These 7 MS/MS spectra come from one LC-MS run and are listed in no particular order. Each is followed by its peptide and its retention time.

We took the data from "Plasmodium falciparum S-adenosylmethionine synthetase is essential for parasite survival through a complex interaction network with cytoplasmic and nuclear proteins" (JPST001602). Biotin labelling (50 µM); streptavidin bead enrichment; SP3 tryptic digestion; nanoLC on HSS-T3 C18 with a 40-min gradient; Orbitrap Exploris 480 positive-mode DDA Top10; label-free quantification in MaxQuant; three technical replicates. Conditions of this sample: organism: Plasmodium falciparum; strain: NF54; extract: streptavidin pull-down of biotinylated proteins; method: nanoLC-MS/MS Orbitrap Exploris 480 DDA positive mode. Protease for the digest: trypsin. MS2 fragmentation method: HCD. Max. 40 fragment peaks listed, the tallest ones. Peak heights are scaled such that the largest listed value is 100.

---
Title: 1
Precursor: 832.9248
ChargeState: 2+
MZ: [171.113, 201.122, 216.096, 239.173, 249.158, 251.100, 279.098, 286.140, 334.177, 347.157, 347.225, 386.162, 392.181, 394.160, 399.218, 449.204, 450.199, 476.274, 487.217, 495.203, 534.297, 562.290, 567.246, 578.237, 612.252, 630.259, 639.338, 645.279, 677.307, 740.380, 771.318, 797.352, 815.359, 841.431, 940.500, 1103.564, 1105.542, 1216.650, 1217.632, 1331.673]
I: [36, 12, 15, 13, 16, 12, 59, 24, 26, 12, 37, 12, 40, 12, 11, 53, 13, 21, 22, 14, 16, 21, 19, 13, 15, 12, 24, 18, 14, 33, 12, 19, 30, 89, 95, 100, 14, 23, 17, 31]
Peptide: GLYDLYVTTYETVK [very strong]
Annotation: 347.23 (y3); 476.27 (y4); 639.34 (y5); 740.38 (y6); 841.43 (y7); 940.50 (y8); 1103.56 (y9); 1216.65 (y10); 1331.67 (y11); 171.11 (b2); 334.18 (b3); 449.20 (b4); 562.29 (b5); 534.30 (a5); 201.12 (int(VT)); 279.10 (int(YD)); 392.18 (int(LYD)); 394.16 (int(TYE))
tR = 35.8 min

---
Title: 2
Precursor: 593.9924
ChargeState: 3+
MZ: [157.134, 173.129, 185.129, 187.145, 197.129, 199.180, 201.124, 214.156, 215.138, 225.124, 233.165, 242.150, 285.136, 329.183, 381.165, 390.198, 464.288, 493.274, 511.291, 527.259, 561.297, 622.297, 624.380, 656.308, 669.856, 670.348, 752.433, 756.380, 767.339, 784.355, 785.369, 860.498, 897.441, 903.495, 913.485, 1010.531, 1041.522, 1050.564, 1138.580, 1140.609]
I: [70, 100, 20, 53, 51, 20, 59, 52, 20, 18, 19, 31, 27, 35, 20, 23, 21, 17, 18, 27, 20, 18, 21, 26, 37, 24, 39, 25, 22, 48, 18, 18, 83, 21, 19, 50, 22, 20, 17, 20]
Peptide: QLSISLQILQEHNEK [very strong]
Annotation: 390.20 (y3); 527.26 (y4); 656.31 (y5); 784.36 (y6); 897.44 (y7); 1010.53 (y8); 1138.58 (y9); 669.86 (y11^2+); 242.15 (b2); 329.18 (b3); 767.34 (y6-NH3); 225.12 (b2-NH3); 511.29 (b5-H2O); 624.38 (b6-H2O); 752.43 (b7-H2O); 214.16 (a2); 173.13 (int(LS-CO)); 201.12 (int(LS))
tR = 32.9 min

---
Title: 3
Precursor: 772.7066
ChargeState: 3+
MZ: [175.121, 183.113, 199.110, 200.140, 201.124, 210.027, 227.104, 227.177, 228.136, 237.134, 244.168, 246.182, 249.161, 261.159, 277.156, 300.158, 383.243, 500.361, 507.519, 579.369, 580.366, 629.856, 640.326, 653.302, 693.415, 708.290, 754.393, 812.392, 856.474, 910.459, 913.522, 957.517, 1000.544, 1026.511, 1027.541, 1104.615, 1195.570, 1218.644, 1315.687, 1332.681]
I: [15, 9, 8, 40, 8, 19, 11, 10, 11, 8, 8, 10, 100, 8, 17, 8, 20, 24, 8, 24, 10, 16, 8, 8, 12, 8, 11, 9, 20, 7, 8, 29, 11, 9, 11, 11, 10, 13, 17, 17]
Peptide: LYSDYDNLNNFTYNPVHVK [very strong]
Annotation: 246.18 (y2); 383.24 (y3); 579.37 (y5); 693.42 (y6); 856.47 (y7); 957.52 (y8); 1104.62 (y9); 1218.64 (y10); 1332.68 (y11); 277.16 (b2); 910.46 (y15-H2O^2+); 249.16 (a2); 200.14 (int(NL-CO)); 228.14 (int(NL))
tR = 31.3 min

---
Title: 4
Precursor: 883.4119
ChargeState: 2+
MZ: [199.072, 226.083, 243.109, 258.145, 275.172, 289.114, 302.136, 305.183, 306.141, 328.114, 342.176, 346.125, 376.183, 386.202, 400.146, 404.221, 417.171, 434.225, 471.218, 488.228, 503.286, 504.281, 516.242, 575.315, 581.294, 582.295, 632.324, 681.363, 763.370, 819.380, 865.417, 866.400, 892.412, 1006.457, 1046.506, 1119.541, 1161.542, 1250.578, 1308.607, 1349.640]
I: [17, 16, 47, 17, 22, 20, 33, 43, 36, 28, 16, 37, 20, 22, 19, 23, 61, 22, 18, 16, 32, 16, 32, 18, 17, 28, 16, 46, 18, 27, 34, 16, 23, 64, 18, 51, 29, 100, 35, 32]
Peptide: SSNQVMINEMEVEQK [very strong]
Annotation: 275.17 (y2); 404.22 (y3); 503.29 (y4); 632.32 (y5); 763.37 (y6); 892.41 (y7); 1006.46 (y8); 1119.54 (y9); 1250.58 (y10); 1349.64 (y11); 289.11 (b3); 417.17 (b4); 516.24 (b5); 258.15 (y2-NH3); 386.20 (y3-H2O); 400.15 (b4-NH3); 243.11 (int(NQ)); 342.18 (int(NQV))
tR = 25.5 min

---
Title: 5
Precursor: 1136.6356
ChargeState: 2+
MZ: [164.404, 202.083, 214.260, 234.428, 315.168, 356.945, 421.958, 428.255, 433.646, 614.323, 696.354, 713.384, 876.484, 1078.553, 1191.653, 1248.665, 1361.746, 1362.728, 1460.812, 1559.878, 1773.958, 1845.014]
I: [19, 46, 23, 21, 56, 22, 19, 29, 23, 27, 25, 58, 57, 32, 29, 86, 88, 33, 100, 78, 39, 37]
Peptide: SNILADVVVLGLSDSRPIEFK [very strong]
Annotation: 876.48 (y7); 1078.55 (y9); 1191.65 (y10); 1248.67 (y11); 1361.75 (y12); 1460.81 (y13); 1559.88 (y14); 1773.96 (y16); 1845.01 (y17); 202.08 (b2); 315.17 (b3); 428.26 (b4); 614.32 (b6); 713.38 (b7); 696.35 (b7-NH3)
tR = 45.8 min

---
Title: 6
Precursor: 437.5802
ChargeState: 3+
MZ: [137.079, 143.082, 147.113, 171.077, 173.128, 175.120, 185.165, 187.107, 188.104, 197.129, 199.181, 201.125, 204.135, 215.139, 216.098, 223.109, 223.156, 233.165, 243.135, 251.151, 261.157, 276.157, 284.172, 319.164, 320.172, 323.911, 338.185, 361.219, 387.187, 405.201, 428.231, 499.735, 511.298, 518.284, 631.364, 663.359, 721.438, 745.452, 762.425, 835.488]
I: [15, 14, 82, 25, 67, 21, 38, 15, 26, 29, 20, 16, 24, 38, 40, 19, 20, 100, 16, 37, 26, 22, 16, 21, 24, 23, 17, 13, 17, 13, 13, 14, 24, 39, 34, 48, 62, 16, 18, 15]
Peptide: FINTNPIHINK [very strong]
Annotation: 147.11 (y1); 511.30 (y4); 721.44 (y6); 361.22 (y6^2+); 835.49 (y7); 261.16 (b2); 233.17 (a2)
tR = 24.7 min

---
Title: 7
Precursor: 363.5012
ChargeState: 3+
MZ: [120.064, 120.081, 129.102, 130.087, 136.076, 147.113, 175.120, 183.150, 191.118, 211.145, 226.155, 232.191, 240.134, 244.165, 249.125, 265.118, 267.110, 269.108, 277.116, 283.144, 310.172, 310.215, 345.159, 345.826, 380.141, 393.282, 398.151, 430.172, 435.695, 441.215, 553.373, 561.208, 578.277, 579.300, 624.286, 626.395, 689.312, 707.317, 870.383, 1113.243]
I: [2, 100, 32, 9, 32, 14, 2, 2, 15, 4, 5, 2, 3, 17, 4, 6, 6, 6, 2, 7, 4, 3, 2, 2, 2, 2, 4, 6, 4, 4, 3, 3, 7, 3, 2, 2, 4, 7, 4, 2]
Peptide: AFYEHMYK [very strong]
Annotation: 147.11 (y1); 310.17 (y2); 441.22 (y3); 578.28 (y4); 707.32 (y5); 870.38 (y6); 435.70 (y6^2+); 129.10 (y1-H2O); 130.09 (y1-NH3); 689.31 (y5-H2O); 345.16 (y5-H2O^2+); 191.12 (a2); 267.11 (int(EH)); 269.11 (int(HM)); 380.14 (int(EHM-H2O)); 398.15 (int(EHM)); 430.17 (int(YEH)); 120.08 (imm. F); 136.08 (imm. Y)
tR = 20.6 min